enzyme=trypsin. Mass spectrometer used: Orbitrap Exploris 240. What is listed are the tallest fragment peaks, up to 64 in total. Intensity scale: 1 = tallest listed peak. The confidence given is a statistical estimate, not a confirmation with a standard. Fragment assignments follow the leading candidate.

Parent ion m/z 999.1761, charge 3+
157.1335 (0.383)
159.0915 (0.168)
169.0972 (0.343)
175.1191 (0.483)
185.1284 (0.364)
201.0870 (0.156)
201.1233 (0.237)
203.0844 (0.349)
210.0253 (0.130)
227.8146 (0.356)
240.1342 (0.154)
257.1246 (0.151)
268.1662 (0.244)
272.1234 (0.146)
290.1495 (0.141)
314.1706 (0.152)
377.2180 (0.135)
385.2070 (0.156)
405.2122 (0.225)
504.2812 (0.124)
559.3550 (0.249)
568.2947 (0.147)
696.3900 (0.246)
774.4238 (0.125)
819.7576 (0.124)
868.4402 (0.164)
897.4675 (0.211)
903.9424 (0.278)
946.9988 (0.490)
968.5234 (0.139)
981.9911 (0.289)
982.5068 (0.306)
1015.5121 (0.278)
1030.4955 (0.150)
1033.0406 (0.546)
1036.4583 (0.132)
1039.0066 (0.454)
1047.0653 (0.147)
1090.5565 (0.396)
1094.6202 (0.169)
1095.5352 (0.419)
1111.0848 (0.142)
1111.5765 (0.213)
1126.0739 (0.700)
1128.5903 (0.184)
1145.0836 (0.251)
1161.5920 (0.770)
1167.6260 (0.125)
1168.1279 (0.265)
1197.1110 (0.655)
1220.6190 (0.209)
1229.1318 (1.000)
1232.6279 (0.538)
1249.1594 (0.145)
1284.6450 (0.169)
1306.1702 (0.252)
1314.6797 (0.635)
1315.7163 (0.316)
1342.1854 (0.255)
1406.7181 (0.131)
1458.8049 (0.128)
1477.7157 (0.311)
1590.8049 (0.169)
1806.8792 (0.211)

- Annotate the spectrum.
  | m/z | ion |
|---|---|
| 175.1191 | y1 +R |
| 559.3550 | y5 |
| 968.5234 | y8 +FFD |
| 946.9988 | y17 2+ |
| 982.5068 | y18 2+ +A |
| 1033.0406 | y19 2+ +T |
| 1090.5565 | y20 2+ +D |
| 1126.0739 | y21 2+ +A |
| 1197.1110 | y23 2+ +AA |
| 1232.6279 | y24 2+ +A |
| 1306.1702 | y25 2+ +F |
| 185.1284 | b2 +LA |
| 314.1706 | b3 +E |
| 385.2070 | b4 +A |
| 157.1335 | a2 |
| 272.1234 | internal AEA |
| 290.1495 | internal AFA |

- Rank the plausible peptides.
  1) LAEAFAAAADTAPGAEVVTRDFFDTVAIR: 0.99

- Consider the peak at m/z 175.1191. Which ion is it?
  The signal at m/z 175.1191 is annotated y1: the last residue (R), charge 1+.

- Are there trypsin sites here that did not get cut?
  Missed cleavage count: 1; located after R20.

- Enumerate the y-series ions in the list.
  y1, y5, y8, y17, y18, y19, y20, y21, y23, y24 and y25.